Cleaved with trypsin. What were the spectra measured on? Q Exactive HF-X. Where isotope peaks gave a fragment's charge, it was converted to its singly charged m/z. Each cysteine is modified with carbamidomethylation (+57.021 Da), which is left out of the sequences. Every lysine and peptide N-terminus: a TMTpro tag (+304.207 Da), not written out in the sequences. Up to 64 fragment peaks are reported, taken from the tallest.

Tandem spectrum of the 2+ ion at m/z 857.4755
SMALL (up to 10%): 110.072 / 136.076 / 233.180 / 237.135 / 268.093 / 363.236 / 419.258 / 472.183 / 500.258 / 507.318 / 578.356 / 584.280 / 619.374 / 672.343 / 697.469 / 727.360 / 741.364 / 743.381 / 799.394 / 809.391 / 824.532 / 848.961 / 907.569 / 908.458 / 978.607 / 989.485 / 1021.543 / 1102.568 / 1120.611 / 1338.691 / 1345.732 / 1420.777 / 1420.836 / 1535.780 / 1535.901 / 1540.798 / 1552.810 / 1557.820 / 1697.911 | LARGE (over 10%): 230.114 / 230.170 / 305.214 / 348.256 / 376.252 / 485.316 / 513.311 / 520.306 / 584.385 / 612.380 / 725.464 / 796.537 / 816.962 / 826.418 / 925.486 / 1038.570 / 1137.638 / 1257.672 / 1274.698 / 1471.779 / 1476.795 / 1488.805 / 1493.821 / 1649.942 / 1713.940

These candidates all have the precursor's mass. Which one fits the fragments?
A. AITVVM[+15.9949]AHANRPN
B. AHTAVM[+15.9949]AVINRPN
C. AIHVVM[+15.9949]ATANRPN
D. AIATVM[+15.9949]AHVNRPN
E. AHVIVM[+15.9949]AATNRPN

AHVIVM[+15.9949]AATNRPN, labeled E.

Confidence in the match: 99%
Explained peaks:
mz,ion
230.114,y2 +PN
500.258,y4 +NR
672.343,y6 +AT
743.381,y7 +A
989.485,y9 +VM[+15.9949]
1102.568,y10 +I
1338.691,y12 +HV
376.252,b1 +A
513.311,b2 +H
612.380,b3 +V
725.464,b4 +I
824.532,b5 +V
584.280,y5-NH3
826.418,y8-CH4SO
925.486,y9-CH4SO
1038.570,y10-CH4SO
1137.638,y11-CH4SO
1274.698,y12-CH4SO
907.569,b6-CH4SO
978.607,b7-CH4SO
1420.836,b11-CH4SO
348.256,a1
485.316,a2
584.385,a3
697.469,a4
796.537,a5
848.961,precursor-NH3 2+
1713.940,precursor
110.072,immonium H
305.214,whole tag